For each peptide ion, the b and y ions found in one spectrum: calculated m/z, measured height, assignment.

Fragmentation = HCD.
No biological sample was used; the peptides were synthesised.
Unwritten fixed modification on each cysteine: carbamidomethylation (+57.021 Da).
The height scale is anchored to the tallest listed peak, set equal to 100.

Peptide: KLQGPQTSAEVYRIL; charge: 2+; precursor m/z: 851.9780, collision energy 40
mass:132.102 | ab:2 | id:y1; mass:242.186 | ab:37 | id:b2; mass:245.186 | ab:8 | id:y2
mass:370.245 | ab:43 | id:b3; mass:401.287 | ab:37 | id:y3; mass:427.266 | ab:16 | id:b4
mass:564.350 | ab:47 | id:y4; mass:638.848 | ab:6 | id:y11²⁺; mass:663.419 | ab:71 | id:y5
mass:729.889 | ab:4 | id:b13²⁺; mass:792.461 | ab:37 | id:y6; mass:863.499 | ab:53 | id:y7
mass:950.531 | ab:100 | id:y8; mass:1040.537 | ab:6 | id:b10; mass:1051.578 | ab:86 | id:y9
mass:1139.605 | ab:4 | id:b11; mass:1179.637 | ab:24 | id:y10; mass:1276.690 | ab:67 | id:y11
mass:1333.711 | ab:94 | id:y12; mass:1461.770 | ab:12 | id:y13

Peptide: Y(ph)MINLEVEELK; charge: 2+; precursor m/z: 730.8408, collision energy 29
mass:147.113 | ab:7 | id:y1; mass:260.197 | ab:10 | id:y2; mass:375.077 | ab:57 | id:b2
mass:389.239 | ab:6 | id:y3; mass:488.161 | ab:10 | id:b3; mass:518.282 | ab:15 | id:y4
mass:543.806 | ab:2 | id:y9²⁺; mass:602.204 | ab:8 | id:b4; mass:617.350 | ab:23 | id:y5
mass:715.288 | ab:12 | id:b5; mass:746.393 | ab:45 | id:y6; mass:844.331 | ab:2 | id:b6
mass:859.477 | ab:40 | id:y7; mass:943.399 | ab:1 | id:b7; mass:973.520 | ab:100 | id:y8
mass:1086.604 | ab:52 | id:y9; mass:1217.645 | ab:3 | id:y10

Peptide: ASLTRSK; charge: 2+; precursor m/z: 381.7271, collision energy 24
mass:147.113 | ab:15 | id:y1; mass:159.076 | ab:35 | id:b2; mass:234.145 | ab:5 | id:y2
mass:302.692 | ab:55 | id:y5²⁺; mass:346.208 | ab:100 | id:y6²⁺; mass:390.246 | ab:10 | id:y3
mass:491.294 | ab:81 | id:y4; mass:529.309 | ab:5 | id:b5; mass:604.378 | ab:87 | id:y5
mass:616.341 | ab:4 | id:b6; mass:691.410 | ab:40 | id:y6

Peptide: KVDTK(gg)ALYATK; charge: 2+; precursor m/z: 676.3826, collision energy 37
mass:147.113 | ab:83 | id:y1; mass:228.171 | ab:17 | id:b2; mass:248.160 | ab:100 | id:y2
mass:319.198 | ab:60 | id:y3; mass:343.198 | ab:19 | id:b3; mass:444.245 | ab:7 | id:b4
mass:482.261 | ab:67 | id:y4; mass:595.345 | ab:29 | id:y5; mass:666.382 | ab:43 | id:y6
mass:686.383 | ab:19 | id:b5; mass:757.420 | ab:31 | id:b6; mass:870.504 | ab:33 | id:b7
mass:908.520 | ab:17 | id:y7; mass:1009.568 | ab:19 | id:y8; mass:1033.568 | ab:14 | id:b8
mass:1104.605 | ab:19 | id:b9; mass:1124.595 | ab:64 | id:y9; mass:1205.652 | ab:7 | id:b10
mass:1223.663 | ab:19 | id:y10

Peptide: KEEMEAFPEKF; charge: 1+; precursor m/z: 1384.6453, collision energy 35
mass:258.145 | ab:15 | id:b2; mass:294.181 | ab:32 | id:y2; mass:387.187 | ab:14 | id:b3
mass:423.224 | ab:6 | id:y3; mass:518.228 | ab:10 | id:b4; mass:520.277 | ab:63 | id:y4
mass:647.271 | ab:20 | id:b5; mass:667.345 | ab:37 | id:y5; mass:718.308 | ab:47 | id:b6
mass:738.382 | ab:13 | id:y6; mass:865.376 | ab:100 | id:b7; mass:867.425 | ab:6 | id:y7
mass:962.429 | ab:5 | id:b8; mass:998.465 | ab:5 | id:y8; mass:1091.471 | ab:9 | id:b9
mass:1127.508 | ab:3 | id:y9; mass:1219.566 | ab:8 | id:b10; mass:1256.550 | ab:2 | id:y10

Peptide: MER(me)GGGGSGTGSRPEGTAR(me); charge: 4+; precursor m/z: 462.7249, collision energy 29
mass:189.135 | ab:3 | id:y1; mass:322.672 | ab:1 | id:y6²⁺; mass:349.184 | ab:3 | id:y10³⁺
mass:373.666 | ab:3 | id:b8²⁺; mass:418.241 | ab:4 | id:y4; mass:444.238 | ab:13 | id:y8²⁺
mass:454.224 | ab:3 | id:y15³⁺; mass:472.749 | ab:100 | id:y9²⁺; mass:523.273 | ab:42 | id:y10²⁺
mass:529.936 | ab:12 | id:y17³⁺; mass:545.250 | ab:6 | id:b5; mass:551.784 | ab:65 | id:y11²⁺
mass:572.951 | ab:42 | id:y18³⁺; mass:595.300 | ab:11 | id:y12²⁺; mass:602.271 | ab:8 | id:b6
mass:623.810 | ab:2 | id:y13²⁺; mass:644.336 | ab:9 | id:y6; mass:652.321 | ab:1 | id:y14²⁺
mass:659.293 | ab:22 | id:b7; mass:746.325 | ab:10 | id:b8; mass:803.346 | ab:11 | id:b9

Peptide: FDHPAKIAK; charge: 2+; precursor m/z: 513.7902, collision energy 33
mass:147.113 | ab:26 | id:y1; mass:218.150 | ab:21 | id:y2; mass:263.103 | ab:3 | id:b2
mass:314.213 | ab:5 | id:y6²⁺; mass:331.234 | ab:13 | id:y3; mass:382.742 | ab:39 | id:y7²⁺
mass:400.162 | ab:49 | id:b3; mass:440.256 | ab:8 | id:y8²⁺; mass:459.329 | ab:7 | id:y4
mass:497.214 | ab:2 | id:b4; mass:530.366 | ab:8 | id:y5; mass:568.251 | ab:4 | id:b5
mass:627.419 | ab:100 | id:y6; mass:696.346 | ab:8 | id:b6; mass:764.478 | ab:6 | id:y7
mass:809.430 | ab:5 | id:b7; mass:879.505 | ab:2 | id:y8; mass:880.468 | ab:10 | id:b8